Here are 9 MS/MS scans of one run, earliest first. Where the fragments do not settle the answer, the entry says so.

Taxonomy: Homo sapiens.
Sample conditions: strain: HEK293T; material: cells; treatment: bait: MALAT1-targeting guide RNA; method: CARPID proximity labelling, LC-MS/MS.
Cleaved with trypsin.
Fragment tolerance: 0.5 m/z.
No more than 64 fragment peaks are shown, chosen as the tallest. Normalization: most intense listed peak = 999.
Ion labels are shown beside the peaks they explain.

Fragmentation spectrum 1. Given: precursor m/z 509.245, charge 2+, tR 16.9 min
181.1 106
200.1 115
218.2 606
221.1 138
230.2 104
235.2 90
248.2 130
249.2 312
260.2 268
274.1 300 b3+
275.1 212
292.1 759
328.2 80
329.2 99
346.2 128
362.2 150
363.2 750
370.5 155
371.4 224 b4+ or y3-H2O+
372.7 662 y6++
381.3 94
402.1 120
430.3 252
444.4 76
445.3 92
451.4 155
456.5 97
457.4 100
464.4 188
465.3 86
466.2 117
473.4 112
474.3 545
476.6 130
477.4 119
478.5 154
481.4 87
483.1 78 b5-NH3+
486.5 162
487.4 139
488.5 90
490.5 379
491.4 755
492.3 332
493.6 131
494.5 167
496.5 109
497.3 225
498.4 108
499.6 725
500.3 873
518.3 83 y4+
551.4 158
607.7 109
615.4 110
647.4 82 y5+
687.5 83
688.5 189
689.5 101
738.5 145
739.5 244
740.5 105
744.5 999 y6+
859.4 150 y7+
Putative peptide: TGDPQ[Deamidated]ETLR (90%)
Intensity explained: 17%
Bond coverage: 4 of 8

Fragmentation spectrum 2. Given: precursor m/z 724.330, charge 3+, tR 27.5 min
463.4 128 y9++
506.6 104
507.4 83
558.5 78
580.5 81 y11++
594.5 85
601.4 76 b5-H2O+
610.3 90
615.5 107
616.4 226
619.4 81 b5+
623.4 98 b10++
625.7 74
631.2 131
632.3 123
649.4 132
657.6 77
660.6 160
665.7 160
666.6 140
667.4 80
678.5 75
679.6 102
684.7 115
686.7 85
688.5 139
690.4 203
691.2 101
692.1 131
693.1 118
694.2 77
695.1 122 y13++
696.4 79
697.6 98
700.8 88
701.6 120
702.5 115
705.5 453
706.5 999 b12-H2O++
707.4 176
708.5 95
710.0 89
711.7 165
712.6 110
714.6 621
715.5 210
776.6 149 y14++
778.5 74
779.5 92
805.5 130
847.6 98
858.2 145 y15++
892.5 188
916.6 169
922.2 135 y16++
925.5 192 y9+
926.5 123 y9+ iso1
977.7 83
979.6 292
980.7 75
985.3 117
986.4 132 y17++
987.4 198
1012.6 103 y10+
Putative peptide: TPEQYYQTFSPSSSHSPAR via the M+1 peak (50%); TPEQYYQ[Deamidated]TFSPSSSHSPAR (20%)
Either deamidation, or the instrument picked a heavier isotope.

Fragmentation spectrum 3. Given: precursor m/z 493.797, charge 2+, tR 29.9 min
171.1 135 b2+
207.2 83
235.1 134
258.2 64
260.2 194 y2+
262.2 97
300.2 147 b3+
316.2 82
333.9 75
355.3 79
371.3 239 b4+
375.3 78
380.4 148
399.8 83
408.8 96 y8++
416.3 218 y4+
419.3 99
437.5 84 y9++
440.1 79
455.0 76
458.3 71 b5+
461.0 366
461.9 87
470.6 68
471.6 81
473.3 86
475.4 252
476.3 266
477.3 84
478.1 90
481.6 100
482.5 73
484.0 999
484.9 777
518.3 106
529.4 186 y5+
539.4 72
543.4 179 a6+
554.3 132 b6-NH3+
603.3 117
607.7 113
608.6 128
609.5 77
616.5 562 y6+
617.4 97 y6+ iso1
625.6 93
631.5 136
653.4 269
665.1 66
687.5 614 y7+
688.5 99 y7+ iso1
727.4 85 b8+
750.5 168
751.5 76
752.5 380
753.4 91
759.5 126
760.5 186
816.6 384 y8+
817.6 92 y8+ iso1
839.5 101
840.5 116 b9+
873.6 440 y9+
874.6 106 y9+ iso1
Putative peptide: LGQ[Deamidated]ASLGVIK (99%)
Intensity explained: 39%
Bond coverage: 8 of 9

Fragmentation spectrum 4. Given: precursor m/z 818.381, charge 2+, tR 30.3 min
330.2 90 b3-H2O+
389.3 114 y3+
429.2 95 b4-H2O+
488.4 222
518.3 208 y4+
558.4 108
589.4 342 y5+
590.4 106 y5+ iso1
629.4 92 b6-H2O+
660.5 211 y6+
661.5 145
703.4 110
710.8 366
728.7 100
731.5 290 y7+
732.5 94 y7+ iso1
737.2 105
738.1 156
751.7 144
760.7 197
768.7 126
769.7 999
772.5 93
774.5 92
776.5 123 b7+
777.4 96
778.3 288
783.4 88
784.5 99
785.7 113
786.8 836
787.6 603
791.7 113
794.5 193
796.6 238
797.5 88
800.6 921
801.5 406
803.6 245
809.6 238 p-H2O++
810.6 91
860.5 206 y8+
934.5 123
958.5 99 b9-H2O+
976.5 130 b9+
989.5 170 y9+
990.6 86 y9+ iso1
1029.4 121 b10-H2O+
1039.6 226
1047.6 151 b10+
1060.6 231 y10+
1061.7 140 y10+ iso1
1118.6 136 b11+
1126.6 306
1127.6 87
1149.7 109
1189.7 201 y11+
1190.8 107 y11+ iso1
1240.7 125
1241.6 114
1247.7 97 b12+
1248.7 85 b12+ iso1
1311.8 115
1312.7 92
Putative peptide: EAM[Oxidation]VQ[Deamidated]AEEAAAEITR (98%)
Intensity explained: 31%
Bond coverage: 9 of 14

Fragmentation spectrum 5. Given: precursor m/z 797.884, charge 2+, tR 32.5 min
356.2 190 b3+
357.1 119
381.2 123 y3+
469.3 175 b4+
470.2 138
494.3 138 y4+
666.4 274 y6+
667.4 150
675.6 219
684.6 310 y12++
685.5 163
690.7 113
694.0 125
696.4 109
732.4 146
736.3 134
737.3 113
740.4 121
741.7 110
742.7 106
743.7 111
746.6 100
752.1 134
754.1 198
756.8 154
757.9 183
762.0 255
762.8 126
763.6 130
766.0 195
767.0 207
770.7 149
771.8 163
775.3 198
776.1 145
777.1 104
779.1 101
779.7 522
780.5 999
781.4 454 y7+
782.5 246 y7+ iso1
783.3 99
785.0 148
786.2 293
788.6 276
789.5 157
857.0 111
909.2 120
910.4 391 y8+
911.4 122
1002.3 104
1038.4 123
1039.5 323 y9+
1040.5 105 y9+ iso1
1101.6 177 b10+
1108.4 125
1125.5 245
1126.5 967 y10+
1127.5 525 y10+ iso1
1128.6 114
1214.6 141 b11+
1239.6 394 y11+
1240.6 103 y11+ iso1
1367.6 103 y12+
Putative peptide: INQLSEEN[Deamidated]GDLSFK (98%)
Intensity explained: 39%
Bond coverage: 9 of 13

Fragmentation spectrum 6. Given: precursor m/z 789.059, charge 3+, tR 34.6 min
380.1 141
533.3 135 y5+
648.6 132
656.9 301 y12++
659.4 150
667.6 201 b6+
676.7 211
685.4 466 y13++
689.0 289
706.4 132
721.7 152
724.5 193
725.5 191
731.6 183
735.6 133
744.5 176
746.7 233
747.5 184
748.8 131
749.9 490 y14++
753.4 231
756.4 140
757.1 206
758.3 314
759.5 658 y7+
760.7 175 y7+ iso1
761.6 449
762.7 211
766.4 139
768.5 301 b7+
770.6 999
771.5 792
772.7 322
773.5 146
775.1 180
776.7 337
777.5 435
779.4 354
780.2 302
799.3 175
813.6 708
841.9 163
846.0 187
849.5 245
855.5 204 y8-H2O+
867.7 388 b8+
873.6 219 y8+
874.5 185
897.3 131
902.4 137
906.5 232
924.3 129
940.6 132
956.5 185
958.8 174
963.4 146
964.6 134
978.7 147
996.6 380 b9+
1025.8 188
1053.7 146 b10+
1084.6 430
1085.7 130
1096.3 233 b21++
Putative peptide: VPEIEVTVEGPNNNNPQ[Deamidated]TSAVR (65%); VPEIEVTVEGPNNNN[Deamidated]PQTSAVR (10%)
Same sequence; the site is what is uncertain.

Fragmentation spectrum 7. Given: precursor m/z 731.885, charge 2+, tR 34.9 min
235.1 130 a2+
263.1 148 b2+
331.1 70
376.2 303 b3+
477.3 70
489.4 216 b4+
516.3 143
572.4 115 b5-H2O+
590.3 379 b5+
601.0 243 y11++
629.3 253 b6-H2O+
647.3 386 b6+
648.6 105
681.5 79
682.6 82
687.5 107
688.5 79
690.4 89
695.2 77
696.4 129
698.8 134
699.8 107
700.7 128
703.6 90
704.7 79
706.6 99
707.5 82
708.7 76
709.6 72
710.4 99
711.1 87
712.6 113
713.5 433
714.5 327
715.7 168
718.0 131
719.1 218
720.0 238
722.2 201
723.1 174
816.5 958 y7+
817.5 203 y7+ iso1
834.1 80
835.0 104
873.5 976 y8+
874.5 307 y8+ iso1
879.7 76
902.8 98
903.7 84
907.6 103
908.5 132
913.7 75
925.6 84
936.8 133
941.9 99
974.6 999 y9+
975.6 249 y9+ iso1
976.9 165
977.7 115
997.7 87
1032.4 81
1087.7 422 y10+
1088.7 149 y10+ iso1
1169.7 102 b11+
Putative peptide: M[Dioxidation]VIITGPPEAQFK (90%)
Intensity explained: 54%
Bond coverage: 6 of 12

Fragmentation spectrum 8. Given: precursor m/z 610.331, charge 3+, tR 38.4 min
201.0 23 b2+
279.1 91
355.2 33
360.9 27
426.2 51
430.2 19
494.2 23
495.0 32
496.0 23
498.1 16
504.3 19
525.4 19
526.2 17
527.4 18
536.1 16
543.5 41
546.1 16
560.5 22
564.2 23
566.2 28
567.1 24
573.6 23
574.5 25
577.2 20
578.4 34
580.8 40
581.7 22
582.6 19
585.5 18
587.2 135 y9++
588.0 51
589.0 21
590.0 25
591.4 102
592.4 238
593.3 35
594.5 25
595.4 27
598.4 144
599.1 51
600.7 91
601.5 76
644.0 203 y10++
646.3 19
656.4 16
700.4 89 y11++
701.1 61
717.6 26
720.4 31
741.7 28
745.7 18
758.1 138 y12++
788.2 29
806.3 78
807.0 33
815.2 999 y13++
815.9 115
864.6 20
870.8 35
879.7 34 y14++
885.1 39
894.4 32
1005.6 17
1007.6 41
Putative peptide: AQ[Deamidated]NDLIWNIKDELKK (80%); AQN[Deamidated]DLIWNIKDELKK (20%)
Same sequence; the site is what is uncertain.

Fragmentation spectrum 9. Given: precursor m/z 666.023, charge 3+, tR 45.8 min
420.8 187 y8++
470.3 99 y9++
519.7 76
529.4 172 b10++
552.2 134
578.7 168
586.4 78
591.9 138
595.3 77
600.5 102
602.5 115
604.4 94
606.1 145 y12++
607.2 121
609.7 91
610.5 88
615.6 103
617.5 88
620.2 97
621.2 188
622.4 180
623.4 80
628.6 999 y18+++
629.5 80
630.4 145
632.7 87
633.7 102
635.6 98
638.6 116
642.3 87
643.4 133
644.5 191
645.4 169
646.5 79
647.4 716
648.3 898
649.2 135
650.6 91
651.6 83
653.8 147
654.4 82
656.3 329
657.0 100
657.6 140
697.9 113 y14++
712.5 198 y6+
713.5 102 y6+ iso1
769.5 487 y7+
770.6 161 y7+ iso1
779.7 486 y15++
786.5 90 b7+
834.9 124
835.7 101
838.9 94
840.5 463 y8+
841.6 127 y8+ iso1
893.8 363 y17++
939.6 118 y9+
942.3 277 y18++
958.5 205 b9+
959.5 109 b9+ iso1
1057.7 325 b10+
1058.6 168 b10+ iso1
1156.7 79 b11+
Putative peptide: IPN[Deamidated]IYAIGDVVAGPM[Oxidation]LAHK (95%)
Intensity explained: 46%
Bond coverage: 10 of 18